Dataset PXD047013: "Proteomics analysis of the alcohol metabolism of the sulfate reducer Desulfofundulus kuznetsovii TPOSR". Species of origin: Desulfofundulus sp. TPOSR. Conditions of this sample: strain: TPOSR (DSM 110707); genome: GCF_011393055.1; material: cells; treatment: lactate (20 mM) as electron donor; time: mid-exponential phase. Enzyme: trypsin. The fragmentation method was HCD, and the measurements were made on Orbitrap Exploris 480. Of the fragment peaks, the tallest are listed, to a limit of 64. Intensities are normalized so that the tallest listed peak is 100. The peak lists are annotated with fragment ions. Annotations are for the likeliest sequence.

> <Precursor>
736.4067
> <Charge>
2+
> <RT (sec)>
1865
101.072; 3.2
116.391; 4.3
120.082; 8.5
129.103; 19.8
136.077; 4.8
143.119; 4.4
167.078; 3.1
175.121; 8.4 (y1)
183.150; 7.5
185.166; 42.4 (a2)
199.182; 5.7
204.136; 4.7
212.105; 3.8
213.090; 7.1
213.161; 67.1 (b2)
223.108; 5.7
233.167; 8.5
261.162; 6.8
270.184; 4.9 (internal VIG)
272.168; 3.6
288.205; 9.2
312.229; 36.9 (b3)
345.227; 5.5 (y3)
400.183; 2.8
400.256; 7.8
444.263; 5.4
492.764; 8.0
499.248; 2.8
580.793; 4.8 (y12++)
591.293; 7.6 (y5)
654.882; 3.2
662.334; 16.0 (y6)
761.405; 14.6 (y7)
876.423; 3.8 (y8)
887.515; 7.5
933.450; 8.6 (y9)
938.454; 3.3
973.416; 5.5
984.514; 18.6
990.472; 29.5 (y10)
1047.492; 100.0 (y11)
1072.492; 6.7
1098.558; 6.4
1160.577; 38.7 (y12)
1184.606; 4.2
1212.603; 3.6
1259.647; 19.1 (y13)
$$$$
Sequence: VIVIGGGDVAMDVAR
Confidence in the match: 99%
Formula: C63H110N18O20S; Calculated monoisotopic mass: 1470.7864 Da; Mass error: +8.4 ppm; Matched intensity: 67%; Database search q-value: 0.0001